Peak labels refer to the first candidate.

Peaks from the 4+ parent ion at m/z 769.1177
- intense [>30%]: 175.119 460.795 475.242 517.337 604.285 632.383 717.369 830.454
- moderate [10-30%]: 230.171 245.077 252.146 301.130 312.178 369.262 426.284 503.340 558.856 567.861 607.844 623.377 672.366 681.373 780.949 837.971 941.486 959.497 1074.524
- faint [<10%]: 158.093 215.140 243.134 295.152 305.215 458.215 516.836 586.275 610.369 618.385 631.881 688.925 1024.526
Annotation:
ion	m/z
y1 +R	175.12
y2 +H	312.18
y3 +Y	475.24
y4 +E	604.29
y5 +L	717.37
y6 +L	830.45
y7 +E	959.50
y8 +D	1074.52
b1^2 +[TMTpro]-K[TMTpro]	369.26
b2^2 +N	426.28
b6^2	681.37
y1-NH3	158.09
y2-NH3	295.15
y3-NH3	458.22
y4-H2O	586.28
y7-H2O	941.49
b3-H3PO4^2	460.80
b4-H3PO4^2	517.34
b5-H3PO4^2	567.86
b5-H2O^2	607.84
b6-H3PO4^2	632.38
b6-H2O^2	672.37
b7-H3PO4^2	688.93
int(IT)	215.14
int(EI)	243.13
int(ED)	245.08
int(YH)	301.13
tag ion	305.22
Peptide matches:
  [TMTpro]-K[TMTpro]NS[Phospho]ITEIS[Phospho]DNEDELLEYHR, 0.95
Modifications: a TMTpro tag on the N-terminus, a TMTpro tag on K1, phosphorylation on S3 and phosphorylation on S8 | Elemental formula: C113[13C]14H205N29[15N]4O50P2 | Theoretical neutral mass: 3072.4339 Da | Error: +2.5 ppm | Protein match: Pleckstrin homology-like domain family B member 1 (Phldb1, Q6PDH0) | Organism: Mus musculus | Precursor neutral mass: 3072.442 Da | Order not shown by the fragments: S3-E6, I7-E11

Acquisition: This one is from Mus musculus. Brain proteome and phosphoproteome of APP knock-in (NL-G-F) mice were profiled with TMT labelling and compared with wild type controls to understand molecular changes in amyloid pathology. Conditions of this sample: material: brain. Protease used: trypsin. Which instrument and fragmentation? Q Exactive HF and HCD.